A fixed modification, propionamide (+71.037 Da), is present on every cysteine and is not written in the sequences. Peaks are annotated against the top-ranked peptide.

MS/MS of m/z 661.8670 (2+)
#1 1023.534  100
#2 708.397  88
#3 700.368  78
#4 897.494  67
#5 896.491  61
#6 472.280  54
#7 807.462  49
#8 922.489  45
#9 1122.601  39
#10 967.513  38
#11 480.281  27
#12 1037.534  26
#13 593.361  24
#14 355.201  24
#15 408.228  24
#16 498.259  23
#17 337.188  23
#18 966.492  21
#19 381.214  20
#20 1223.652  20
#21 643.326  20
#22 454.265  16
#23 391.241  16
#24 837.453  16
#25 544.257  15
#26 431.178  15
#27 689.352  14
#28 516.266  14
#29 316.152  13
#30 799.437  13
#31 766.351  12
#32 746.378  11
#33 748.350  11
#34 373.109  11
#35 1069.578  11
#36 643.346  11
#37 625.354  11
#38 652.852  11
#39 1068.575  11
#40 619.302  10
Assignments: 316.152: internal-VTD, 381.214: y3, 431.178: internal-TDVD, 480.281: y4, 498.259: b5-H2O, 516.266: b5, 593.361: y5, 652.852: prec-H2O²⁺, 708.397: y6, 807.462: y7, 922.489: y8, 1023.534: y9, 1122.601: y10, 1223.652: y11
Suggested sequence: VTVTDVDIVFSK
Match probability: 0.99
Formula: C60H99N13O20
Precursor mass error: +4.9 ppm
Share of listed intensity explained: 44%
Bond coverage: 9 of 11
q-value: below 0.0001
Protein: Tubulin polymerization-promoting protein (TPPP, O94811)
Residues: 91-102
Organism: Homo sapiens

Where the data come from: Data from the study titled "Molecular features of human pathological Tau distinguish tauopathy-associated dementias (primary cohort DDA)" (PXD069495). Taxonomy: Homo sapiens. Proteins were proteolysed with trypsin. The instrument in this experiment was timsTOF Pro.